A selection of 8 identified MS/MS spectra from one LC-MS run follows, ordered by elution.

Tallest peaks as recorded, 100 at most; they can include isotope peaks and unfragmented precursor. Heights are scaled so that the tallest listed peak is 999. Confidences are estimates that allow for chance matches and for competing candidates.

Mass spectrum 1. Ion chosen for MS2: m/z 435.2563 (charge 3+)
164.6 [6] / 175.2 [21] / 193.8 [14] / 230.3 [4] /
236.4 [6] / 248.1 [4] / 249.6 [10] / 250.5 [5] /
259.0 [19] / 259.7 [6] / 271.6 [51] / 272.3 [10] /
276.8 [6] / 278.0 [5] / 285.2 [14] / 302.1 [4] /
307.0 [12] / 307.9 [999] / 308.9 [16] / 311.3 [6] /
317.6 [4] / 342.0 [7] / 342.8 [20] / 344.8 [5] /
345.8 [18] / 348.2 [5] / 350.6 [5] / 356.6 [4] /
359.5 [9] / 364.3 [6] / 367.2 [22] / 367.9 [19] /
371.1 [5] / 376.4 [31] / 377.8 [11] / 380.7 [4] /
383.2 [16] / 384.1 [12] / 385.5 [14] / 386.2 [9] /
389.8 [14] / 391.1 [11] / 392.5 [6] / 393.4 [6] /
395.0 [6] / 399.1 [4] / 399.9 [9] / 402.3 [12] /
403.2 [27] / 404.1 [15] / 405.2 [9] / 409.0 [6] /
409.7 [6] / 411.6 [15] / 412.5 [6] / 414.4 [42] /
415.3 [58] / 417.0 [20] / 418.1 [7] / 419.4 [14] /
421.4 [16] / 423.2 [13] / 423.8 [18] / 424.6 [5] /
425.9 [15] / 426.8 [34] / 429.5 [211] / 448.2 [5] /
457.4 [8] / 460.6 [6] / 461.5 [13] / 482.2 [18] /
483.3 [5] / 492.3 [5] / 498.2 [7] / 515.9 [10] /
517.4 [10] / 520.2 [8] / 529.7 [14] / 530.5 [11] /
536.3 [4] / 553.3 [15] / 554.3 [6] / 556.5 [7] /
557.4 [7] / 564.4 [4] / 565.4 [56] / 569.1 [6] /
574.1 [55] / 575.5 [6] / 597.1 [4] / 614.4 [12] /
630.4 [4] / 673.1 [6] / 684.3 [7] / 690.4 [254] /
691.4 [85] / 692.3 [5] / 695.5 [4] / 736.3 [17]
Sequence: [TMT6plex]-RLDHAVHAR (99%)
Fragment ions: 175.2 y1, 690.4 y6, 307.9 b3 2+, 376.4 b4 2+, 565.4 b8 2+, 367.2 b4-H2O 2+, 429.5 prec-H2O 3+, 691.4 y6 isotope

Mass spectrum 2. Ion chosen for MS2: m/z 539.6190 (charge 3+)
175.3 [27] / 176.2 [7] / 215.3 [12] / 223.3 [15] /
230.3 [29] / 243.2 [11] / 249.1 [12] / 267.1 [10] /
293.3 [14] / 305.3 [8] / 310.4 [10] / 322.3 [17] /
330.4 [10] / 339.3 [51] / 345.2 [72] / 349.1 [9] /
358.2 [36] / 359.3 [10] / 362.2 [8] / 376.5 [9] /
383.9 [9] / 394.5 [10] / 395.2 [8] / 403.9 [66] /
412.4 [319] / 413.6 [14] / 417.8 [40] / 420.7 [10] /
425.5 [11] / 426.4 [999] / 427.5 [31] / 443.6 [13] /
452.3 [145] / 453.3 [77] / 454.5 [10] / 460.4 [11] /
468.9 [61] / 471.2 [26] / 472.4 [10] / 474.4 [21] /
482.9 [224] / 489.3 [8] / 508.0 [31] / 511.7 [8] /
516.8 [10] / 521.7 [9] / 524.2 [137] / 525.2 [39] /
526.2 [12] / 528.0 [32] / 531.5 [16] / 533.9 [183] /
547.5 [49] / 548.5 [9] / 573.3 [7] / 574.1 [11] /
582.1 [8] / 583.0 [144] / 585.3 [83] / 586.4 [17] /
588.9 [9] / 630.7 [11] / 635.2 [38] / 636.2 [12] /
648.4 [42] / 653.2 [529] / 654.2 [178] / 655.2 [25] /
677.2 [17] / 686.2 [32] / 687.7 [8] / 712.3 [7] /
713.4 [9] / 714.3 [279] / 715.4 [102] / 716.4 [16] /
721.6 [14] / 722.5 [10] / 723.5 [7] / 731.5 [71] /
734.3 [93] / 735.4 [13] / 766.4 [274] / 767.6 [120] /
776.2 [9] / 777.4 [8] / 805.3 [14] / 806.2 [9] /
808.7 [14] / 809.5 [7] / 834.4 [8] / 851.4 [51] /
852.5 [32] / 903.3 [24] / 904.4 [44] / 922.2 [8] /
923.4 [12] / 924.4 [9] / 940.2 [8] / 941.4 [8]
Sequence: [TMT6plex]-QLNEHIEAMFR (99%)
Fragment ions: 524.2 y4, 653.2 y5, 766.4 y6, 903.3 y7, 452.3 y7 2+, 358.2 b1, 471.2 b2, 585.3 b3, 714.3 b4, 851.4 b5, 426.4 b5 2+, 482.9 b6 2+, 547.5 b7 2+, 583.0 b8 2+, 648.4 b9 2+, 635.2 y5-H2O, 533.9 prec-H2O 3+, 359.3 b1 isotope, 472.4 b2 isotope, 525.2 y4 isotope, 586.4 b3 isotope, 636.2 y5-H2O isotope, 654.2 y5 isotope, 715.4 b4 isotope, 767.6 y6 isotope, 852.5 b5 isotope

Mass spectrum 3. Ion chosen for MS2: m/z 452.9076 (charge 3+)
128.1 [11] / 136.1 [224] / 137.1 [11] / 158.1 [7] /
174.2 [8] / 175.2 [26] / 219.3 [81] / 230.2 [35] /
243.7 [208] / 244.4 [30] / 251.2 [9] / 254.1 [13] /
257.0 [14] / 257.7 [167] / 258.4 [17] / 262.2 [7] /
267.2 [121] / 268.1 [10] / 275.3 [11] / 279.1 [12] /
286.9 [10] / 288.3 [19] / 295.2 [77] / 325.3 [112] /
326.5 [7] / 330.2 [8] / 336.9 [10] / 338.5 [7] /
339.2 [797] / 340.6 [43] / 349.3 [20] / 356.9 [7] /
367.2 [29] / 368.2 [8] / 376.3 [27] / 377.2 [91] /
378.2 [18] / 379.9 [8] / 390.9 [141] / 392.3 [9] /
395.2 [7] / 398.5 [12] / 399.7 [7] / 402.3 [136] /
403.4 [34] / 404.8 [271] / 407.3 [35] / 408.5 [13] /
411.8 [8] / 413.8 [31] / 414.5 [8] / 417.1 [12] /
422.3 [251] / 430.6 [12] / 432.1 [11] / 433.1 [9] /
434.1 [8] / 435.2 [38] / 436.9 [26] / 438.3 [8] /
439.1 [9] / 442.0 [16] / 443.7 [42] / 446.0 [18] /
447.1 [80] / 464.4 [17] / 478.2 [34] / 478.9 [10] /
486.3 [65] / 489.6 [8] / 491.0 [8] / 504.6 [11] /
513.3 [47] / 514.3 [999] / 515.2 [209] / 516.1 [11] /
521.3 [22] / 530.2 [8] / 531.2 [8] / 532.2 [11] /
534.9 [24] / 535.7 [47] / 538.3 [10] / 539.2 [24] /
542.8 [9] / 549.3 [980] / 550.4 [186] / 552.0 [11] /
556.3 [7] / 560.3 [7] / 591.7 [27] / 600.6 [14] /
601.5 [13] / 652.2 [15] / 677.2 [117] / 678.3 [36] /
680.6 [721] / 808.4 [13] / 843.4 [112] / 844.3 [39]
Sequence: [TMT6plex]-FHYMFNLR (99%)
Fragment ions: 175.2 y1, 402.3 y3, 549.3 y4, 340.6 y5 2+, 843.4 y6, 422.3 y6 2+, 377.2 b1, 514.3 b2, 257.7 b2 2+, 677.2 b3, 339.2 b3 2+, 404.8 b4 2+, 478.2 b5 2+, 591.7 b7 2+, 486.3 a2, 447.1 prec-H2O 3+, 136.1 Y immonium, 378.2 b1 isotope, 403.4 y3 isotope, 515.2 b2 isotope, 550.4 y4 isotope, 678.3 b3 isotope, 844.3 y6 isotope

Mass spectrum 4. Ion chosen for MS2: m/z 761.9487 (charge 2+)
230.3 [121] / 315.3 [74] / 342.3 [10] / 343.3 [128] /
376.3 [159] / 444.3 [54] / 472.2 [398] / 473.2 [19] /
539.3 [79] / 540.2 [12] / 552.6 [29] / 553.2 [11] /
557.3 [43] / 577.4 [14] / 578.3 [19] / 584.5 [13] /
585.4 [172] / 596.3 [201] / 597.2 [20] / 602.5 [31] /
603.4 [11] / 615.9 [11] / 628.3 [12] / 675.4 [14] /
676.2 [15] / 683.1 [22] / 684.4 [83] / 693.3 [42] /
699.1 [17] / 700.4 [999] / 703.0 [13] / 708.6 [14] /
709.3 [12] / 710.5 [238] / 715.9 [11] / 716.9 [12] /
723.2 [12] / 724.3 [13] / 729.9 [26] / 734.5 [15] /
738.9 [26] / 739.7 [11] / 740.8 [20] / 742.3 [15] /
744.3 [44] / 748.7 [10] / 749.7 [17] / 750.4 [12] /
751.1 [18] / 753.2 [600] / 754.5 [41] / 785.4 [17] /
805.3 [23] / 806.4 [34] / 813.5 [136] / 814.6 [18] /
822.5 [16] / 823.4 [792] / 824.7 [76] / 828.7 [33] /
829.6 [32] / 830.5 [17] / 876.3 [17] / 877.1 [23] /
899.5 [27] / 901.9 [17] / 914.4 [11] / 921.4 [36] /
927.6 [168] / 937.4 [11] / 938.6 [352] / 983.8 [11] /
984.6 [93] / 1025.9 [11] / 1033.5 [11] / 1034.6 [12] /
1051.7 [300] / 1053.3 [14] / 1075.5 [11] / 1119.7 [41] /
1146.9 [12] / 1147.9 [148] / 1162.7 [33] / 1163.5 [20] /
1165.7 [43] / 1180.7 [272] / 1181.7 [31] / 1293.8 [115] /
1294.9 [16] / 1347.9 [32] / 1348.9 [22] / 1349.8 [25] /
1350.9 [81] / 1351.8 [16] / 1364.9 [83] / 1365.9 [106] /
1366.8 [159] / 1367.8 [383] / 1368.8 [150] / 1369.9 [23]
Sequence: [TMT6plex]-LEIDLNGYK[TMT6plex] (99%)
Fragment ions: 376.3 y1, 539.3 y2, 596.3 y3, 710.5 y4, 823.4 y5, 938.6 y6, 1051.7 y7, 1180.7 y8, 343.3 b1, 472.2 b2, 585.4 b3, 700.4 b4, 813.5 b5, 927.6 b6, 984.6 b7, 1147.9 b8, 806.4 y5-NH3, 1162.7 y8-H2O, 315.3 a1, 444.3 a2, 557.3 a3, 899.5 a6, 1119.7 a8, 753.2 prec-H2O 2+, 473.2 b2 isotope, 540.2 y2 isotope, 597.2 y3 isotope, 814.6 b5 isotope, 1163.5 y8-H2O isotope, 1181.7 y8 isotope

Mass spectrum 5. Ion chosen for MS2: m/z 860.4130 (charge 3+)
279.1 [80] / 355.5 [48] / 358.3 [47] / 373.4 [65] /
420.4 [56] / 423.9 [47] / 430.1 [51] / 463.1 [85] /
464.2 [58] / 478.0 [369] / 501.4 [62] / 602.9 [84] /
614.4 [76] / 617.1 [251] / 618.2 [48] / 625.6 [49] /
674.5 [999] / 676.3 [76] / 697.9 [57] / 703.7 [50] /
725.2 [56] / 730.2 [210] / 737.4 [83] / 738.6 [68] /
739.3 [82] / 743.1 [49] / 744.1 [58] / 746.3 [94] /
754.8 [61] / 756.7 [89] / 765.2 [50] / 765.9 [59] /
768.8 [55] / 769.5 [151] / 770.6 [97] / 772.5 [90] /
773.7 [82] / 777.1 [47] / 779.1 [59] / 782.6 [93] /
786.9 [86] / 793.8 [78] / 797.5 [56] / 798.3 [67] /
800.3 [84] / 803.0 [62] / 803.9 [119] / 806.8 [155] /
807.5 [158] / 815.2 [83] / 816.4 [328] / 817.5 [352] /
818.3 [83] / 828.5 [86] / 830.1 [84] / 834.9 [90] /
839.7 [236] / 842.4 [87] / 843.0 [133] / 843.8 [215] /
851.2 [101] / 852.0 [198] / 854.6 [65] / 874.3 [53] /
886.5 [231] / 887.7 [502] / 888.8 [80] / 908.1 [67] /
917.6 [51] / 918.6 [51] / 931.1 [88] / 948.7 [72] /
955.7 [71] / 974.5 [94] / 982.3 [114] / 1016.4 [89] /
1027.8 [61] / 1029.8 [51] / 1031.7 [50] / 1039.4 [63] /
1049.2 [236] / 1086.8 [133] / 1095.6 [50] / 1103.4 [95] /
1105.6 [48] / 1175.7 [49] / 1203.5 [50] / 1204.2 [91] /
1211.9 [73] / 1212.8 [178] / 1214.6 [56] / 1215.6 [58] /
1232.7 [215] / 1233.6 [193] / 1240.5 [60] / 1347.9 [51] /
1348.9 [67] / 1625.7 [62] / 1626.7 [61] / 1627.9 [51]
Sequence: [TMT6plex]-QVRPEDFMDEEDIENLTGGR (99%)
Fragment ions: 746.3 y7, 974.5 y9, 1625.7 y14, 358.3 b1, 839.7 b5, 420.4 b5 2+, 478.0 b6 2+, 739.3 b10 2+, 917.6 b13 2+, 982.3 b14 2+, 1095.6 b16 2+, 373.4 y4-NH3, 730.2 b10-H2O 2+, 852.0 b12-H2O 2+, 1086.8 b16-H2O 2+, 617.1 y11 2+ or b8 2+, 674.5 y12 2+ or b9 2+, 1103.4 y10 or y19-NH3 2+, 1232.7 b8 or y11, 1626.7 y14 isotope

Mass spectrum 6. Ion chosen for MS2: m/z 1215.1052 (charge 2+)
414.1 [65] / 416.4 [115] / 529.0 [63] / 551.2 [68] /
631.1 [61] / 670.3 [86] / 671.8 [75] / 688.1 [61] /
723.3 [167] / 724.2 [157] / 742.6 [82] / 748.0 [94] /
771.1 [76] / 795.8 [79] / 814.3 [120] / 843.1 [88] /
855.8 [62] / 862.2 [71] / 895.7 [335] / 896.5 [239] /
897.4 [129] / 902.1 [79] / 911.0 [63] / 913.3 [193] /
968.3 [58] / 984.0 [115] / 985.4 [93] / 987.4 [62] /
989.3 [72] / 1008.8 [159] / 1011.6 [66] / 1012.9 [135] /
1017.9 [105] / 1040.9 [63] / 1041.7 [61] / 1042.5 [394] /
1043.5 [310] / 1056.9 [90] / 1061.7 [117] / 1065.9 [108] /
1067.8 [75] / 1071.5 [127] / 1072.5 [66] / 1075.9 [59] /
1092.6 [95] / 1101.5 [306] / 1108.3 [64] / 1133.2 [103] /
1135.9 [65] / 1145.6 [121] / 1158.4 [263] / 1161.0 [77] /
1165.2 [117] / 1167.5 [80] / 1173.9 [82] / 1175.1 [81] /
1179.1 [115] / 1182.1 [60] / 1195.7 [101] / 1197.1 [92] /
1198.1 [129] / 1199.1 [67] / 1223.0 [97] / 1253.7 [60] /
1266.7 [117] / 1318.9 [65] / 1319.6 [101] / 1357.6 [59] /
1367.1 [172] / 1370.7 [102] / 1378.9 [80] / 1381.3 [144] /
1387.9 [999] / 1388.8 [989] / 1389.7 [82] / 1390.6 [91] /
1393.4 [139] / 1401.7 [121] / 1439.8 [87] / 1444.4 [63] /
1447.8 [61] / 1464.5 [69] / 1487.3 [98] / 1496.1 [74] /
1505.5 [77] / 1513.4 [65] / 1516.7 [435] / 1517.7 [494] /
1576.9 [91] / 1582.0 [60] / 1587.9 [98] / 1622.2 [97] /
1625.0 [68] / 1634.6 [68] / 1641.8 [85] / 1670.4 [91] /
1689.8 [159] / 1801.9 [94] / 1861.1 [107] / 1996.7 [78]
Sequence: [Acetyl]-SVPATATATAEPSESDIETLIQR (90%)
Fragment ions: 416.4 y3, 987.4 y8, 1387.9 y12, 1516.7 y13, 1587.9 y14, 1101.5 y21 2+, 670.3 b7, 913.3 b10, 1042.5 b11, 1370.7 y12-NH3, 551.2 b6-H2O, 723.3 b8-H2O, 814.3 a9, 1043.5 b11 isotope, 1388.8 y12 isotope, 1517.7 y13 isotope

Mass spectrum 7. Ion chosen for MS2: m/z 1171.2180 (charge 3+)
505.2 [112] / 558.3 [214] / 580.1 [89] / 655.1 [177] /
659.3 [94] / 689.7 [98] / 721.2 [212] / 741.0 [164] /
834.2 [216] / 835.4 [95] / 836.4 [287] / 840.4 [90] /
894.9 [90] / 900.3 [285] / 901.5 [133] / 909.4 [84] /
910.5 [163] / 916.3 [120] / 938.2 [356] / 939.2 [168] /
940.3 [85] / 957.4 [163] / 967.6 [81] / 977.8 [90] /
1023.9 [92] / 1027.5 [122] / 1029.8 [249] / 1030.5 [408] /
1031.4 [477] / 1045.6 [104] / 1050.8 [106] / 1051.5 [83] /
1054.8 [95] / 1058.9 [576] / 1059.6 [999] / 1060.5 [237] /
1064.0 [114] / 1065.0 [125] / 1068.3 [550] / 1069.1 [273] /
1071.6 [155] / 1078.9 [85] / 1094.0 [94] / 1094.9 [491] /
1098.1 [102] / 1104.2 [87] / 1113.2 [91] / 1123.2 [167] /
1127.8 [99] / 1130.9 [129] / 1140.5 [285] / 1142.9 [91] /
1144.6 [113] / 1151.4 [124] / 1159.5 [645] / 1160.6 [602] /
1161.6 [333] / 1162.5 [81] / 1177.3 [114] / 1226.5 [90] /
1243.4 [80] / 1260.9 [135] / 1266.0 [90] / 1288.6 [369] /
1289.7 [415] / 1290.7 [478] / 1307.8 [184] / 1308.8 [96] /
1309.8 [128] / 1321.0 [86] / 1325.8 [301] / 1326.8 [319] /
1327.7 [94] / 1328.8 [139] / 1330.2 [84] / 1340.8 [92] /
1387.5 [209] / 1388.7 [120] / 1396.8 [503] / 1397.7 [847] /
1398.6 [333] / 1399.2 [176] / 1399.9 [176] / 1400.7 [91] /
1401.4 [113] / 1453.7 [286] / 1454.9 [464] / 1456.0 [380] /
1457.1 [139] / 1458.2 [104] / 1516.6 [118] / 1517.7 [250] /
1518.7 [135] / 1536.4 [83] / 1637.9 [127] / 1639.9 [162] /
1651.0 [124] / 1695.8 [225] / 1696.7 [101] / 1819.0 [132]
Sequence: [TMT6plex]-SAAVMGFDMSVAGPSGPGFEVEPEVLEEC[Carbamidomethyl]QR (99%)
Fragment ions: 721.2 y5, 1159.5 y9, 1288.6 y10, 909.4 y15 2+, 938.2 y16 2+, 1030.5 y18 2+, 1058.9 y19 2+, 1094.0 y20 2+, 1226.5 b10, 1325.8 b11, 1453.7 b13, 1177.3 b22 2+, 1516.6 y12 or b28-H2O 2+

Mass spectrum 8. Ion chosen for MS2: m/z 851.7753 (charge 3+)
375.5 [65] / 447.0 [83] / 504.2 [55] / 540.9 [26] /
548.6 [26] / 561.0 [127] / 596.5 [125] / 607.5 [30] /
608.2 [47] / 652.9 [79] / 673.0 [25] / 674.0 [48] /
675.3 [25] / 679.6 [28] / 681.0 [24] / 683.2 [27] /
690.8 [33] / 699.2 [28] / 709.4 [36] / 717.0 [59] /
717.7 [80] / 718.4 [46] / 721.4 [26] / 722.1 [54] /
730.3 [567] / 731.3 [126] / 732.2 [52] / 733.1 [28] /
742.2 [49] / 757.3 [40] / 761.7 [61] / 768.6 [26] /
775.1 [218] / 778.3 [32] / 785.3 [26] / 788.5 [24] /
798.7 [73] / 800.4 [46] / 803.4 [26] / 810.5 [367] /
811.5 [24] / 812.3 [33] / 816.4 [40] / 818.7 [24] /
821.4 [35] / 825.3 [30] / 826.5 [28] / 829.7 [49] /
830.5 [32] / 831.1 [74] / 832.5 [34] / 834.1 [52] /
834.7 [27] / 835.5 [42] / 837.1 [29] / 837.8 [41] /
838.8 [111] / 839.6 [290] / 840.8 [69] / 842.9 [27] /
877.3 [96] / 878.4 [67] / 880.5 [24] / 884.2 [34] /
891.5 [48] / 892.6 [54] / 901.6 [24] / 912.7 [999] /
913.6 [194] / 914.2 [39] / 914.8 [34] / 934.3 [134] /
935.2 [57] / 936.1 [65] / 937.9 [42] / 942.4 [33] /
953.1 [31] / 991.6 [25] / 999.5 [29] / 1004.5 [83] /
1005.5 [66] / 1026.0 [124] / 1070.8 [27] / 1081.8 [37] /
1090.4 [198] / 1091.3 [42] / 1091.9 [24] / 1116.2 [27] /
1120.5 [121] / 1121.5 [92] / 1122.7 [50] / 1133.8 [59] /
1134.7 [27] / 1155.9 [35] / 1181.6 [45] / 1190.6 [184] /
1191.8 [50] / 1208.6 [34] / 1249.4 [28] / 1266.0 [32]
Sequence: [TMT6plex]-HLLEVAVEALEDAGM[Oxidation]PEESLR (99%)
Fragment ions: 504.2 y4, 730.3 y6, 877.3 y7, 934.3 y8, 821.4 b5, 892.6 b6, 447.0 b6 2+, 991.6 b7, 596.5 b9 2+, 775.1 b12 2+, 810.5 b13 2+, 838.8 b14 2+, 912.7 b15 2+, 1026.0 b17 2+, 1090.4 b18 2+, 561.0 b8 2+ or y10 2+, 1120.5 b8 or y10, 731.3 y6 isotope, 878.4 y7 isotope, 935.2 y8 isotope

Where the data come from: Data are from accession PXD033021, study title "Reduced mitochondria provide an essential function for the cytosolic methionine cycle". This sample is of Paratrimastix pyriformis origin. Recorded for this sample: material: cells; tmt channels: differential centrifugation subcellular fractions (LOPIT). Digestion enzyme: trypsin. Spectra were recorded on Orbitrap Fusion using CID fragmentation. Fragment m/z values are accurate only to about 0.5.